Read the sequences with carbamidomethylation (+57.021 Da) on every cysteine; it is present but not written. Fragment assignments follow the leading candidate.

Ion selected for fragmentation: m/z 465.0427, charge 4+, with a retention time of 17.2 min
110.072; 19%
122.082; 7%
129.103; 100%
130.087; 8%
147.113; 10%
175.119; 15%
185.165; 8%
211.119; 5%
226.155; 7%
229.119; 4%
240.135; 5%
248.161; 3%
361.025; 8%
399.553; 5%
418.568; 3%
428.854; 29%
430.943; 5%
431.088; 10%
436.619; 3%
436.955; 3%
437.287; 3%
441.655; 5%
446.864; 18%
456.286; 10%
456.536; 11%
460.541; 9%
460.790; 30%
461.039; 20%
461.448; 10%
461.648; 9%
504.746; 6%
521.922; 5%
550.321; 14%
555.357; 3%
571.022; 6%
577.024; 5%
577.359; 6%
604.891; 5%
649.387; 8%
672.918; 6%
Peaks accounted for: 147.113 (y1 +K); 248.161 (y2 +T); 550.321 (y5 +SSK); 649.387 (y6 +V); 577.024 (y15+++); 129.103 (b2++ +KK); 555.357 (b9++); 604.891 (b10++ +V); 436.619 (b11+++ +V); 571.022 (b15+++); 130.087 (y1-NH3); 460.541 (prec-H2O++++); 460.790 (prec-NH3++++); 436.955 (b11+++ iso1); 437.287 (b11+++ iso2); 461.039 (prec-NH3++++ iso1); 577.359 (y15+++ iso1)
Peptide: KKKEPIEKKVVSSKTK, strong, 90%
Modifications: none | Precursor mass error: -2.3 ppm | Protein match: Nucleolar RNA helicase 2 (DDX21, Q9NR30) | Position in protein: 97-112 | Protein's organism: Homo sapiens

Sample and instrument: Sample species: Homo sapiens. Conditions of this sample: strain: K562; material: cytoplasmic fraction; extract: total protein; method: nanoLC-MS/MS Q Exactive Plus, data-dependent; fraction: unfractionated. Digested with trypsin. The method of fragmentation was HCD.